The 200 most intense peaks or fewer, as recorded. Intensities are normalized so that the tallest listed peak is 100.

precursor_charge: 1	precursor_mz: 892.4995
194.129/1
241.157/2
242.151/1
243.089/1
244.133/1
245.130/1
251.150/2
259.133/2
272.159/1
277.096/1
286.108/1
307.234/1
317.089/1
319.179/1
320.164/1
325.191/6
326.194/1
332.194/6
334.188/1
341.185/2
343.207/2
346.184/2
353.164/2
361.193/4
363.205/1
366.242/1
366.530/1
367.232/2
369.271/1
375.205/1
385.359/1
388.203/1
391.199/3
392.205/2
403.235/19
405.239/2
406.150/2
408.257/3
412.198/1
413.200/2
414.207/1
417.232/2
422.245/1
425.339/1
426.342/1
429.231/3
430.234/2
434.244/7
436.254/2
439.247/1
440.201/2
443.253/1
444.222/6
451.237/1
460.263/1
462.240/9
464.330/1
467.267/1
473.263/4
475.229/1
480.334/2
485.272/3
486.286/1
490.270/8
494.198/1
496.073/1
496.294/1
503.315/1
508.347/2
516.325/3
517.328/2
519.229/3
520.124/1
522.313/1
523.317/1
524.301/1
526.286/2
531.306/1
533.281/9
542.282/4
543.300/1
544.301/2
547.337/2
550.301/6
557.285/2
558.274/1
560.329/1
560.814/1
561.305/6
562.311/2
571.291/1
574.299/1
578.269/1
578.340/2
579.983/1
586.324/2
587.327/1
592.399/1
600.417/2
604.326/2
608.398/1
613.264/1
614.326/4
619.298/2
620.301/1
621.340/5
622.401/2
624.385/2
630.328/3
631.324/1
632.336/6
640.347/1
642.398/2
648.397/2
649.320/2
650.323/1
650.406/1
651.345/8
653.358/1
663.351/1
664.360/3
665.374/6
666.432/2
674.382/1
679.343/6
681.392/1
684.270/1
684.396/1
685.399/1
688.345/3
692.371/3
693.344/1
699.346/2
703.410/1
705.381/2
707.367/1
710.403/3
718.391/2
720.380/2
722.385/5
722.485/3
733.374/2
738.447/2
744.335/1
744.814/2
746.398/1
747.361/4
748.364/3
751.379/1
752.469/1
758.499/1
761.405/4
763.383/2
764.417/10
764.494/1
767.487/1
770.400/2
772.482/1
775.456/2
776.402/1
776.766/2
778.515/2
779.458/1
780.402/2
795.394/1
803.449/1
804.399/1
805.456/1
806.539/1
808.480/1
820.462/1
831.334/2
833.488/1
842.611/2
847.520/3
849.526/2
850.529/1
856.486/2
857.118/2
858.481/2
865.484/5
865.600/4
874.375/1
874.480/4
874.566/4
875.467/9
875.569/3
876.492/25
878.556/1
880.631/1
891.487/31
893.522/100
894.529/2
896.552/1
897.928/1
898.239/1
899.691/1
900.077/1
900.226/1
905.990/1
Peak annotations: b3 = 272.159, int(TAF) = 320.164, b4-H2O = 325.191, b4-H2O M+1 = 326.194, y3 = 332.194, int(AFAA) = 361.193, int(TAFA) = 391.199, y4 = 403.235, b5 = 490.270, y5-NH3 = 533.281, b6-H2O = 543.300, y5 = 550.301, b6 = 561.305, b6 M+1 = 562.311, b7-H2O = 614.326, y6 = 621.340, b7 = 632.336, a8 = 718.391, y7 = 722.385, b8 = 746.398, y8-H2O = 803.449, precursor-H2O = 874.480, precursor-NH3 = 875.467
Proposed peptide: AVTAFAANK - 0.99
Mods: none
Molecular formula: C40H65N11O12
Calculated monoisotopic mass: 891.4814 Da
Intensity explained: 19%
Backbone bonds with an ion: 7 of 8
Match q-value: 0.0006
Precursor neutral mass: 891.492 Da
Residues the ladder does not order: A1-V2

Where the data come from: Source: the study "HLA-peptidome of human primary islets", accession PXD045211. Species sampled: Homo sapiens. Sample details: material: pancreatic islets; clinical group: non-diabetic donor; treatment: none (untreated); extract: HLA class I-bound peptides (W6/32 immunoprecipitation). Digestion enzyme: none used. These spectra were measured on timsTOF SCP.